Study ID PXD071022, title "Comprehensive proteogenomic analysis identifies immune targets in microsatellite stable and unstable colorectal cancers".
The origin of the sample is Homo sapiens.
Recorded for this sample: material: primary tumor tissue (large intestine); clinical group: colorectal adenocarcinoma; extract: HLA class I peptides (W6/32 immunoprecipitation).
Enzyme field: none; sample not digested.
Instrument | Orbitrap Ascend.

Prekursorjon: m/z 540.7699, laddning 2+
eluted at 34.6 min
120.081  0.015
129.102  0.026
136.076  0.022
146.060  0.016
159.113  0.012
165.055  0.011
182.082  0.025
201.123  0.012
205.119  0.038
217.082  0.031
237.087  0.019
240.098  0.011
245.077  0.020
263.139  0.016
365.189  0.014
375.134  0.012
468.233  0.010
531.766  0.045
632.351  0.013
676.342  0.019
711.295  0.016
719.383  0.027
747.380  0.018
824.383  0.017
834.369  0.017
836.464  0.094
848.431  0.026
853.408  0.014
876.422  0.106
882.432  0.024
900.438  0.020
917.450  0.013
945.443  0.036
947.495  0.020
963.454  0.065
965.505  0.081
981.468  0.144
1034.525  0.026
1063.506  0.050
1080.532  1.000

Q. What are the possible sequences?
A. DEFRKAESV
Certainty: firm
Other possibilities: none in contention

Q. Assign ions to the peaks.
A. 120.08 immonium F, 205.12 y2, 217.08 a2, 245.08 b2, 365.19 b6-H2O^2+, 531.77 precursor-H2O^2+, 676.34 b5, 719.38 a6, 747.38 b6, 836.46 y7, 848.43 a7, 876.42 b7, 945.44 b8-H2O, 947.50 y8-H2O, 963.45 b8, 965.51 y8, 1080.53 precursor

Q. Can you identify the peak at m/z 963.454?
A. Peak m/z 963.454 -> b8: the first 8 residues (DEFRKAES), charge 1+.

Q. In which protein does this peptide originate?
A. E3 ubiquitin-protein ligase RNF14 (RNF14, Q9UBS8), residues 23 to 31.

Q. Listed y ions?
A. y2, y7 and y8.